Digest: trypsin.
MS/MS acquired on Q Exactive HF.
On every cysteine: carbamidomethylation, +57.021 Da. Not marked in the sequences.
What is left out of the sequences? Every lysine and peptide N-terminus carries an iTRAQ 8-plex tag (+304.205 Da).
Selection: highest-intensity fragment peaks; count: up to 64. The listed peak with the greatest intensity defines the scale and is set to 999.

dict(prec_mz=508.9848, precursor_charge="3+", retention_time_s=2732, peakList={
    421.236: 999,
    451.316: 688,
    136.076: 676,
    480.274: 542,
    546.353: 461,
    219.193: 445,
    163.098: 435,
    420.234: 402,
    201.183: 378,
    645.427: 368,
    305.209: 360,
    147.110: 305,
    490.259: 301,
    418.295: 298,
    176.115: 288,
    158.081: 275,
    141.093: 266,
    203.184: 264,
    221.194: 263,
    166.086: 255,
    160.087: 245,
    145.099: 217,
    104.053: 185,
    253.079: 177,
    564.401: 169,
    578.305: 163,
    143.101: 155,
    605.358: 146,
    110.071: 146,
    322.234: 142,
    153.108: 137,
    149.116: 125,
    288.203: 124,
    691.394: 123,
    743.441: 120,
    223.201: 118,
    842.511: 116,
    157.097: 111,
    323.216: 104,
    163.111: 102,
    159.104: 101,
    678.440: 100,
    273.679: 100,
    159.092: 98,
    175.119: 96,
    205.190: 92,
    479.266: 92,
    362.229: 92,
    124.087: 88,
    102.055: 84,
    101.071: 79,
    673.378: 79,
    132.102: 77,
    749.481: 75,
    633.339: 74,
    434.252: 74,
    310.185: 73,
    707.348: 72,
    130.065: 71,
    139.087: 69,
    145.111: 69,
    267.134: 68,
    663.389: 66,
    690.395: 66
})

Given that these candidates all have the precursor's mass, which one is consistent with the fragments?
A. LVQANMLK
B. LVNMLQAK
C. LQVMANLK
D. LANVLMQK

Option C. Series b and y, matched ions: 4 for A, 2 for B, 7 for C and 2 for D.

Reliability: confident, 99%
Peaks accounted for: {"y1+": 451.316, "b2+": 546.353, "b3+": 645.427, "cleaved tag": 305.209, "b1+": 418.295, "imm. M": 104.053, "y2+": 564.401, "y3+": 678.440, "imm. Q": 101.071, "y4+": 749.481}